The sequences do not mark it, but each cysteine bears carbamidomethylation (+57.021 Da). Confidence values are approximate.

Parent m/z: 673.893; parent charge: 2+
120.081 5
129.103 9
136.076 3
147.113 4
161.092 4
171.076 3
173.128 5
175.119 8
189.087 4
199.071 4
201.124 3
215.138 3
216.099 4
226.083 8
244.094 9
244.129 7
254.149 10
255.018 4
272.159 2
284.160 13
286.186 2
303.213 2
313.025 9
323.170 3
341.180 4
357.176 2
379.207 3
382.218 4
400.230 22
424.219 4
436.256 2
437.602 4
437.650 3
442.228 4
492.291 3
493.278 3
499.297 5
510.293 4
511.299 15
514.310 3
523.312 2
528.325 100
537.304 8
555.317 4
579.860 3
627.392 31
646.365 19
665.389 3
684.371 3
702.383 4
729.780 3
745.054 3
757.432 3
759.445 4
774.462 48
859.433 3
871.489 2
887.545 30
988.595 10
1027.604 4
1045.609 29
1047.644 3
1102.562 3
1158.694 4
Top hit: TSLGTLFVPQRK, probability 0.99
Modifications: none
Elemental formula: C61H103N17O17
Theoretical neutral mass: 1345.7718 Da
Protein: Transcription factor E2F8 (E2F8, A0AVK6)
Location: 847-858
Order taken from the database: T1-S2, P9-Q10
Assignments:
147.113 → y(1)
303.213 → y(2)
528.325 → y(4)
627.392 → y(5)
774.462 → y(6)
887.545 → y(7)
988.595 → y(8)
1045.609 → y(9)
523.312 → y(9)++
1158.694 → y(10)
579.860 → y(10)++
189.087 → b(2)
129.103 → y(1)-H2O
286.186 → y(2)-NH3
511.299 → y(4)-NH3
757.432 → y(6)-NH3
1027.604 → y(9)-H2O
514.310 → y(9)-H2O++
171.076 → b(2)-H2O
284.160 → b(3)-H2O
341.180 → b(4)-H2O
442.228 → b(5)-H2O
555.317 → b(6)-H2O
702.383 → b(7)-H2O
161.092 → a(2)
173.128 → int SL-CO
201.124 → int SL
215.138 → int TL
254.149 → int LGT-H2O
272.159 → int LGT
382.218 → int PQR
120.081 → Imm-F

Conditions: The sample was prepared from Homo sapiens. Digestion: trypsin. Method used for fragmentation: HCD.